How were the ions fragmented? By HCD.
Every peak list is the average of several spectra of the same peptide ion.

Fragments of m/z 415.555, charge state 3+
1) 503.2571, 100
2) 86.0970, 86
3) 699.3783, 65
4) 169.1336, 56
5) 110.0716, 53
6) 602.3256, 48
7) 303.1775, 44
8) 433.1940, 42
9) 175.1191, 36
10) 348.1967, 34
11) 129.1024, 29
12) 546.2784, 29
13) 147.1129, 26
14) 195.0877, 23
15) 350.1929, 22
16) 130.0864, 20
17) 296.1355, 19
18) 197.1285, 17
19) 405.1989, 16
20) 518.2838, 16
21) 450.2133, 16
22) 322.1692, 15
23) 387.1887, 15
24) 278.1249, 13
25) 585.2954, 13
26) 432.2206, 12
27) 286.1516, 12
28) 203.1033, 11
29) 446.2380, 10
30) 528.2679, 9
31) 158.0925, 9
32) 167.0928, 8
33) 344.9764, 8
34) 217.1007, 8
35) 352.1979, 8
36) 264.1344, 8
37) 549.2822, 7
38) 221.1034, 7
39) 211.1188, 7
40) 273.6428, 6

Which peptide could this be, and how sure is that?
GHTHLPVAEQR
Estimated probability: 0.99

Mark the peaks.
175.1191 y(1)
303.1775 y(2)
432.2206 y(3)
503.2571 y(4)
602.3256 y(5)
699.3783 y(6)
350.1929 y(6)++
195.0877 b(2)
296.1355 b(3)
433.1940 b(4)
217.1007 b(4)++
546.2784 b(5)
273.6428 b(5)++
322.1692 b(6)++
158.0925 y(1)-NH3
286.1516 y(2)-NH3
585.2954 y(5)-NH3
278.1249 b(3)-H2O
528.2679 b(5)-H2O
167.0928 a(2)
405.1989 a(4)
518.2838 a(5)
169.1336 int PV-CO
197.1285 int PV
352.1979 int THL
86.0970 L/I immonium
110.0716 H immonium

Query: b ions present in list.
b2, b3, b4, b5 and b6.

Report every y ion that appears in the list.
y1, y2, y3, y4, y5 and y6.